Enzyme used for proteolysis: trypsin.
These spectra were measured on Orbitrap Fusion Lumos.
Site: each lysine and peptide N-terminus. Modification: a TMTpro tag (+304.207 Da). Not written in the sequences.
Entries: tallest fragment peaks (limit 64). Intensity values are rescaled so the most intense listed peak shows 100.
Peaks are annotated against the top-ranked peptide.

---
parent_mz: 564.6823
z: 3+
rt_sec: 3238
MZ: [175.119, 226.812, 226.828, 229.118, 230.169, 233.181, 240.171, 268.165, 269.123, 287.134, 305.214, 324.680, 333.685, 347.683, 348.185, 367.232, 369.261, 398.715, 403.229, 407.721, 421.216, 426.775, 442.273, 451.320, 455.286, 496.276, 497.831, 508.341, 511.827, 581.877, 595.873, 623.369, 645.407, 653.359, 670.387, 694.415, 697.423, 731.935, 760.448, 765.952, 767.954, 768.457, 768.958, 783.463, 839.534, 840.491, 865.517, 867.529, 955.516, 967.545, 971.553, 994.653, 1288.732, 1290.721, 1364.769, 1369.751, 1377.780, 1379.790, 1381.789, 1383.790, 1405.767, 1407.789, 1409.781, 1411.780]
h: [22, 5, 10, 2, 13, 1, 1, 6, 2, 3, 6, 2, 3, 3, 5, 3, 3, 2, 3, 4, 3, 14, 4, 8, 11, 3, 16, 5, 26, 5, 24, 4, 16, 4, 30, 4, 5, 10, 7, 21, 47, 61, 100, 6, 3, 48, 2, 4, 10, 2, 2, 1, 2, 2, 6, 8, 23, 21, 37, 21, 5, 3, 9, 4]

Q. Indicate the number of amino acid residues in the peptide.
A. 10 residues in total.

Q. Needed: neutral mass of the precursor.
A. The m/z less the proton mass (1.00728), all multiplied by 3, is 1691.025 Da.

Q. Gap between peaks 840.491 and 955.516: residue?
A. A gap of 115.025 fits aspartate (D), residue mass 115.027.

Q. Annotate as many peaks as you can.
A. 175.119 -> y1+, 268.165 -> internal GIP, 287.134 -> y2-NH3+, 305.214 -> whole tag, 367.232 -> internal PAVV, 369.261 -> b1++, 403.229 -> y3+, 426.775 -> b2++, 455.286 -> b3++, 496.276 -> internal PAVVE, 511.827 -> b4++, 595.873 -> b6++, 645.407 -> b7++, 653.359 -> y6-NH3+, 670.387 -> y6+, 840.491 -> y8+, 955.516 -> y9+

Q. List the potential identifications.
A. KDGIPAVVER (confidence 99%)